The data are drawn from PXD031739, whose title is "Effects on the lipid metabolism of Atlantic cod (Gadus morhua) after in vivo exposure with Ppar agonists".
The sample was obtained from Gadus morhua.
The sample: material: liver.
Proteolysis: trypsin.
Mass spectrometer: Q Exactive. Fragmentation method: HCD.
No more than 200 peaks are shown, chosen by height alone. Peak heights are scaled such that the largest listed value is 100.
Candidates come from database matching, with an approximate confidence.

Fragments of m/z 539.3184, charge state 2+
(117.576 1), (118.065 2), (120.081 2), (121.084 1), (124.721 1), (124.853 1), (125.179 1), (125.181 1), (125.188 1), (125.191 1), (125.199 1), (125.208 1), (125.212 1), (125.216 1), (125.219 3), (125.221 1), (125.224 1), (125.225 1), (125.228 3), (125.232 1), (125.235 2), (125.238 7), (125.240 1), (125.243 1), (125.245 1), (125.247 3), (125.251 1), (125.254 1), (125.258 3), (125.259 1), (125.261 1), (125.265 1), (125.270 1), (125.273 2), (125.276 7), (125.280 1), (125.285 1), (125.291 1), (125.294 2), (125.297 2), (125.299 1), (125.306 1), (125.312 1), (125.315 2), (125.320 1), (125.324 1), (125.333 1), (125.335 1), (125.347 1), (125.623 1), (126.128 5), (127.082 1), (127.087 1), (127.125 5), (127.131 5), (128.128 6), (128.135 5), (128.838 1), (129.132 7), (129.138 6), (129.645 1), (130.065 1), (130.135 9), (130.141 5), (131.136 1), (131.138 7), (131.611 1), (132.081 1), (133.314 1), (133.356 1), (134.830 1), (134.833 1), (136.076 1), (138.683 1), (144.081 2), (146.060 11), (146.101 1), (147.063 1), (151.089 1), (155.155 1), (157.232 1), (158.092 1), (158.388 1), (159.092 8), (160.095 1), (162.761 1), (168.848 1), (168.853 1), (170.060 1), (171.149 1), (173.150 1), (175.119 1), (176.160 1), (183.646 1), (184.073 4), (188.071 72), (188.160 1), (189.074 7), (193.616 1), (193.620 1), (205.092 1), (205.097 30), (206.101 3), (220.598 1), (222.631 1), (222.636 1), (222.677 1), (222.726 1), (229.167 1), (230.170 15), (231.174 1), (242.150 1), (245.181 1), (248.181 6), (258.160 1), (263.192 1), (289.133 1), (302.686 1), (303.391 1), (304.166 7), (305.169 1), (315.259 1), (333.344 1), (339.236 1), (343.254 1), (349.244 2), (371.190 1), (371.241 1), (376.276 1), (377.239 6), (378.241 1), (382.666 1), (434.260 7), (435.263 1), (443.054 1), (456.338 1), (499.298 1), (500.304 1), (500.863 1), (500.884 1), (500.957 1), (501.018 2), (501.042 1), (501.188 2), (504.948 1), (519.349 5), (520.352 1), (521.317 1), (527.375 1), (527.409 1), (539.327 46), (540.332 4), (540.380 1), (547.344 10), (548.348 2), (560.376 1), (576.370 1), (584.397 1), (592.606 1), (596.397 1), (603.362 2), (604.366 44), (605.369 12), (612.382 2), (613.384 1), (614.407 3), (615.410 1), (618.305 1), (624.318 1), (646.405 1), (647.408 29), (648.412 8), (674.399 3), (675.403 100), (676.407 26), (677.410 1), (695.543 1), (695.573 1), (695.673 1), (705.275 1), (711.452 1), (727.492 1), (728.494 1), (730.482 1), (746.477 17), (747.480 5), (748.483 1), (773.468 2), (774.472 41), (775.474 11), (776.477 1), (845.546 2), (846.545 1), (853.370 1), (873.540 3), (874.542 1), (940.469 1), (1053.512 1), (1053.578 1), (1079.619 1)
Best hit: (tmt)-FGLGAVVW
Estimated probability: 99%
PTMs: a TMT 6/10/11-plex tag on the N-terminus | Chemical formula: C51[13C]4H81N10[15N]O11 | Theoretical neutral mass: 1076.6222 Da | Matched intensity: 62% | Species: Gadus morhua | Neutral mass: 1076.622 Da | Order taken from the database: none
Ion assignments:
205.10 y(1) +W
304.17 y(2) +V
377.24 b(1) +(tmt)-F
434.26 b(2) +G
547.34 b(3) +L
604.37 b(4) +G
675.40 b(5) +A
774.47 b(6) +V
873.54 b(7) +V
349.24 a(1)
519.35 a(3)
576.37 a(4)
647.41 a(5)
746.48 a(6)
845.55 a(7)
242.15 internal LGA
120.08 immonium F
159.09 immonium W
230.17 intact tag
126.13 tag reporter
127.13 tag reporter
127.13 tag reporter
128.13 tag reporter
128.14 tag reporter
129.13 tag reporter
129.14 tag reporter
130.14 tag reporter
130.14 tag reporter
131.14 tag reporter
131.14 tag reporter
121.08 immonium F M+1
160.10 immonium W M+1
206.10 y(1) M+1
231.17 intact tag M+1
305.17 y(2) M+1
378.24 b(1) M+1
435.26 b(2) M+1
520.35 a(3) M+1
548.35 b(3) M+1
605.37 b(4) M+1
648.41 a(5) M+1
676.41 b(5) M+1
677.41 b(5) M+2
747.48 a(6) M+1
748.48 a(6) M+2
775.47 b(6) M+1
776.48 b(6) M+2
846.55 a(7) M+1
874.54 b(7) M+1